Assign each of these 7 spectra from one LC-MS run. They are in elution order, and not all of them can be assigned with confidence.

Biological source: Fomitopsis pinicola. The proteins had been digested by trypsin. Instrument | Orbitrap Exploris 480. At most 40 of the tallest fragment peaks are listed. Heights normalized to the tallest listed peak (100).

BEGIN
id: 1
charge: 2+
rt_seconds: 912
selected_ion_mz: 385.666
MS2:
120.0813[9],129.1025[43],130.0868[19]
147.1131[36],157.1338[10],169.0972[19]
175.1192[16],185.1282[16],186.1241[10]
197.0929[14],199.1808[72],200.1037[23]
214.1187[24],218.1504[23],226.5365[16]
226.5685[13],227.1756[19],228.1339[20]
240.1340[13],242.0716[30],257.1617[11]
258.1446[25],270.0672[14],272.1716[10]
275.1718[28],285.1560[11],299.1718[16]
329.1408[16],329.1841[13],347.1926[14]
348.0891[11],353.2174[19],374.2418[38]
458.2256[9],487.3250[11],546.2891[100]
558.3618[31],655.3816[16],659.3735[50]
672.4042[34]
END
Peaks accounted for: no ion series assigned
Best match: not identified
A peptide near this m/z would explain some peaks: VNAIVQK (2+, m/z 386.24): y1 147.1131, b2 214.1187, y2 275.1718, b3 285.1560, y3 374.2418, y4 487.3250, y5 558.3618, y6 672.4042

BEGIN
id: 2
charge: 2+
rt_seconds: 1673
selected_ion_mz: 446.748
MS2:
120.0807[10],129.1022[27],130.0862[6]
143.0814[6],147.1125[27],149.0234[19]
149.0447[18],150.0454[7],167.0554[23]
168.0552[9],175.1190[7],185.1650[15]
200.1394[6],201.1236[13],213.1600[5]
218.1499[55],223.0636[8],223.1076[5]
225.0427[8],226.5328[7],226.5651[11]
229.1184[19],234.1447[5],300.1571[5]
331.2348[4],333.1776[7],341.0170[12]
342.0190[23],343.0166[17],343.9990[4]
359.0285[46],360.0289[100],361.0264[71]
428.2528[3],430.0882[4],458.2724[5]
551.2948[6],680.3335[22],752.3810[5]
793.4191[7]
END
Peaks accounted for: {"175.1190": "y1", "551.2948": "y4", "680.3335": "y5", "793.4191": "y6", "213.1600": "b2", "185.1650": "a2"}
Best match: VLEYNVR (75%)

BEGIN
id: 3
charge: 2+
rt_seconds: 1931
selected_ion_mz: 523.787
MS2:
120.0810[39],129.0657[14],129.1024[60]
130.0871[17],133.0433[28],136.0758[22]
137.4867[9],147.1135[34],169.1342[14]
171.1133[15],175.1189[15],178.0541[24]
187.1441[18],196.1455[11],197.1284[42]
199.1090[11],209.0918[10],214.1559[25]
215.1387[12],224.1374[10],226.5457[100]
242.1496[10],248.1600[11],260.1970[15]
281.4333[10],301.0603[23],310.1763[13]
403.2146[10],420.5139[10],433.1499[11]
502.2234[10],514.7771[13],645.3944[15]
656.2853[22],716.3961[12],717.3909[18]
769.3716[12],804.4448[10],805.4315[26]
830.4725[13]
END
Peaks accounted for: {"147.1135": "y1", "260.1970": "y2", "645.3944": "y6", "805.4315": "y7", "403.2146": "y7²⁺", "242.1496": "b2", "129.1024": "y1-H2O", "130.0871": "y1-NH3", "224.1374": "b2-H2O", "656.2853": "b6-H2O", "769.3716": "b7-H2O", "214.1559": "a2", "514.7771": "prec-H2O²⁺", "433.1499": "int C(+57.02)SNA", "133.0433": "imm(C(cam))"}
Best match: QIC(+57.02)SNALLK (80%)

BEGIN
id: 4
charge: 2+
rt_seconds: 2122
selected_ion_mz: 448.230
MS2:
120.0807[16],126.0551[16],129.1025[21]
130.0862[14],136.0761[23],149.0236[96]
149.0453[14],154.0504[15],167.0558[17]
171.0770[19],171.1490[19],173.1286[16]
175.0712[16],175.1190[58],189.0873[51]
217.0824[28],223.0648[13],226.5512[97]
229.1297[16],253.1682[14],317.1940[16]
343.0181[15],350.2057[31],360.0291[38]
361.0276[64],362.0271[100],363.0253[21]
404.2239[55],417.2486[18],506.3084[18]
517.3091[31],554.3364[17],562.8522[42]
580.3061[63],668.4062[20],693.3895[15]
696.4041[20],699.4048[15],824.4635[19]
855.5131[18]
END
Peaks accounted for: {"175.1190": "y1", "417.2486": "y3", "580.3061": "y4", "693.3895": "y5", "175.0712": "a2", "136.0761": "imm(Y)"}
Best match: DSIYLER (70%)
Further peaks fit a co-eluting peptide: SELRPLQISAAR (3+, m/z 447.59): b2 217.0824, y3 317.1940, y4 404.2239, y5 517.3091, b6 696.4041, b7 824.4635

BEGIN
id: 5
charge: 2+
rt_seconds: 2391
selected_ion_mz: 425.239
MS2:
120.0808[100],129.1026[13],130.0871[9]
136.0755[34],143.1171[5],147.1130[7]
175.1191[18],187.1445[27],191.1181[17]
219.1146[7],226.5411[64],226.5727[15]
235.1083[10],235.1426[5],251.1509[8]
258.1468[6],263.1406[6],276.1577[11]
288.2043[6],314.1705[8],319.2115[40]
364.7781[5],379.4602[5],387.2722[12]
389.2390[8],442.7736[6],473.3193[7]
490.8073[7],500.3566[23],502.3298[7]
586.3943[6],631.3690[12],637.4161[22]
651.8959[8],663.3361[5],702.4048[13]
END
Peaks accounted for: {"147.1130": "y1", "276.1577": "y2", "389.2390": "y3", "502.3298": "y4", "631.3690": "y5", "702.4048": "y6", "219.1146": "b2", "129.1026": "y1-H2O", "130.0871": "y1-NH3", "258.1468": "y2-H2O", "191.1181": "a2", "314.1705": "int AEL", "120.0808": "imm(F)"}
Best match: FAELIEK (95%)

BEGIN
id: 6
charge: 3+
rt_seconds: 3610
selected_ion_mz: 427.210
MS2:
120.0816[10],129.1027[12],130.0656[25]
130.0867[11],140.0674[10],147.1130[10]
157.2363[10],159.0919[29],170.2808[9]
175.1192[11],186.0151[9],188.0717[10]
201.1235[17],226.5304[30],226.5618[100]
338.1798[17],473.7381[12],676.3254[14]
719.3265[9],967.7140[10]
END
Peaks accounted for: no ion series assigned
Best match: unknown

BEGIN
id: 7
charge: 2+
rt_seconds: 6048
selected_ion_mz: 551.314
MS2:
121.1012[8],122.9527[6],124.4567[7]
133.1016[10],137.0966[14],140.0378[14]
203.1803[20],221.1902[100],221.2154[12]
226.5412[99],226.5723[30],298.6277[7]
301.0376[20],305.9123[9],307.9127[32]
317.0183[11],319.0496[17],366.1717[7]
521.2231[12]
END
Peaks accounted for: no ion series assigned
Best match: unidentified